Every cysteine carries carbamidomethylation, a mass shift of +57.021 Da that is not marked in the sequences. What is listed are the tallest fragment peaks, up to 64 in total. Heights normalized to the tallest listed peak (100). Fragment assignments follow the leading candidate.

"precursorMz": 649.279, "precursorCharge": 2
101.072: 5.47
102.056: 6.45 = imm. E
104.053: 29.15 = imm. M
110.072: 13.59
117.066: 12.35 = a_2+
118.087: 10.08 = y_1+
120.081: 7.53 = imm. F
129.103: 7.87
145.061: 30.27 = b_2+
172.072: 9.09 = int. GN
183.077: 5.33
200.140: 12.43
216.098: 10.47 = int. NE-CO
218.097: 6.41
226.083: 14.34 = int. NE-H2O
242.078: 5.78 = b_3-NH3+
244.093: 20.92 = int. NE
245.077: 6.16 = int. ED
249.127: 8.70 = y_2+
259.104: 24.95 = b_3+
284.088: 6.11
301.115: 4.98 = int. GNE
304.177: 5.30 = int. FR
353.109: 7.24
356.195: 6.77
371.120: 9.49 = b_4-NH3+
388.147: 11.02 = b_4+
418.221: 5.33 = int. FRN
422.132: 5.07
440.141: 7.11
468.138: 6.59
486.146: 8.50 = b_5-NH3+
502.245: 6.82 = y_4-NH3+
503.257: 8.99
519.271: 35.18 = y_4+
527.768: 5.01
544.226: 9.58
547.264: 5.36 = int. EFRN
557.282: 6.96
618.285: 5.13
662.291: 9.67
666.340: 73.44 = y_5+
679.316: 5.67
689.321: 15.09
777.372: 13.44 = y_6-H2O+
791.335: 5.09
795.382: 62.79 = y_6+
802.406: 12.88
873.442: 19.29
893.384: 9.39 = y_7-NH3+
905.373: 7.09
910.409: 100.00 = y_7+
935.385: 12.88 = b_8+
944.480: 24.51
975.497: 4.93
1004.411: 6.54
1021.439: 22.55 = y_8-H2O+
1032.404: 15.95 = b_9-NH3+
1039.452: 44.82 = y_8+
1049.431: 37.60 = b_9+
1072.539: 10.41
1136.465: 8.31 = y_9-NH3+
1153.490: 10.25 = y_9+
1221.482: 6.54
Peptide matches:
1. SGNEDEFRNMV (confidence 0.99)
Calculated monoisotopic mass: 1296.5405 Da; Intensity explained: 73%; Observed mass: 1296.543 Da; Order taken from the database: S1-G2

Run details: The sample was obtained from Homo sapiens. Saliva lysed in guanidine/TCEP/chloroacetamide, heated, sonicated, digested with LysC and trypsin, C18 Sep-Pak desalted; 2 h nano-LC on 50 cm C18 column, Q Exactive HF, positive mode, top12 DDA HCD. The sample: material: stimulated saliva; extract: LysC and trypsin digest; method: nano-LC C18 reversed phase, Q Exactive HF, top12 DDA HCD. The fragmentation method was HCD.